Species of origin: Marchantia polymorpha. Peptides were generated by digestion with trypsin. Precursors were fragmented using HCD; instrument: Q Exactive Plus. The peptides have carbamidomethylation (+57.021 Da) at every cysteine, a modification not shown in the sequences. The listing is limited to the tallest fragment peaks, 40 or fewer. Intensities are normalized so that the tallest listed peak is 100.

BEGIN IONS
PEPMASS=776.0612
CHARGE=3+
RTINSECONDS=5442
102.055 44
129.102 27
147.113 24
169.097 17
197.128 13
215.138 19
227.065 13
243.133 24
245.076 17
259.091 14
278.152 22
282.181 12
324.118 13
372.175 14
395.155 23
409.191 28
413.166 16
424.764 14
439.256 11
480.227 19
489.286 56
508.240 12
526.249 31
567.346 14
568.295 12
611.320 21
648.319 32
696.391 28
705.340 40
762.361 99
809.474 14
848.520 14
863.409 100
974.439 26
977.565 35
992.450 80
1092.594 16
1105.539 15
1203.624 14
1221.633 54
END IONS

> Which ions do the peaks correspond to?
102.055: a1
129.102: y1-H2O
147.113: y1
169.097: internal-PA
197.128: internal-PV
215.138: internal-LE-CO
227.065: b2-H2O
243.133: internal-LE
245.076: b2
259.091: internal-EE
278.152: y2
282.181: internal-PAL
324.118: b3-H2O
372.175: internal-LEE
395.155: b4-H2O
409.191: y3
413.166: b4
439.256: internal-PVLE
480.227: y4
508.240: b5-H2O
526.249: b5
568.295: internal-PVLEE
611.320: b11++
648.319: y6
705.340: y7
762.361: y8
863.409: y9
974.439: y10-H2O
992.450: y10
1092.594: b10
1105.539: y11
1203.624: b11-H2O
1221.633: b11

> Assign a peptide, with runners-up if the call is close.
EDPALKPVLEEIETGGPAAMMK (prob. 99%)

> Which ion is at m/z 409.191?
The ion y3 gives the peak at m/z 409.191; it corresponds to the last 3 residues (MMK), charge 1+.

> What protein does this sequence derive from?
Uncharacterized protein (AXG93_2767s1050, A0A176VXI4), residues 157 to 178.